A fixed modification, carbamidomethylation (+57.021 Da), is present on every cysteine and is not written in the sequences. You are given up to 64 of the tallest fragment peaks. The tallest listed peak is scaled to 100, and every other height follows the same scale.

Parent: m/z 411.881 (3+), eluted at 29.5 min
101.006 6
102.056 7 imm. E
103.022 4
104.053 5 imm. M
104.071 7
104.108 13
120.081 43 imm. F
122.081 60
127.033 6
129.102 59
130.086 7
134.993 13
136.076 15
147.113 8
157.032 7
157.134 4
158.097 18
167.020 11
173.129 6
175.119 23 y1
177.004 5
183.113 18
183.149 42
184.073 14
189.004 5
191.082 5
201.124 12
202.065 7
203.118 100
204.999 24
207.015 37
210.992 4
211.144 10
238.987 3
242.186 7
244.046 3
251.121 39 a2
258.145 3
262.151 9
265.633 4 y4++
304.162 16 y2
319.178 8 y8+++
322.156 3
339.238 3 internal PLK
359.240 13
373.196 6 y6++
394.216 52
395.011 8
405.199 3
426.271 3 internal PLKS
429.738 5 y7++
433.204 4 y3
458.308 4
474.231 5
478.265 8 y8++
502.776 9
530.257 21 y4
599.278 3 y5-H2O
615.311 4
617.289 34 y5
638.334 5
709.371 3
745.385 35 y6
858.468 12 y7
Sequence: FMPLKSPEER [very strong]
PTMs: none
Elemental formula: C55H88N14O16S
Share of listed intensity explained: 30%
Cleavages seen: 8 of 9
Stretches of unproven order: F1-M2

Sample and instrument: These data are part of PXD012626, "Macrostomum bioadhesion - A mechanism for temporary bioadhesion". Sample species: Macrostomum lignano. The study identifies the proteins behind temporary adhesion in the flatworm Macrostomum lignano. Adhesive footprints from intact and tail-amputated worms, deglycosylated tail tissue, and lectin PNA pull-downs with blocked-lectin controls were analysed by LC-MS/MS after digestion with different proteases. Conditions of this sample: strain: DV1. The proteins underwent trypsin digestion. The peptide ions were fragmented by HCD; the mass spectrometer was Q Exactive.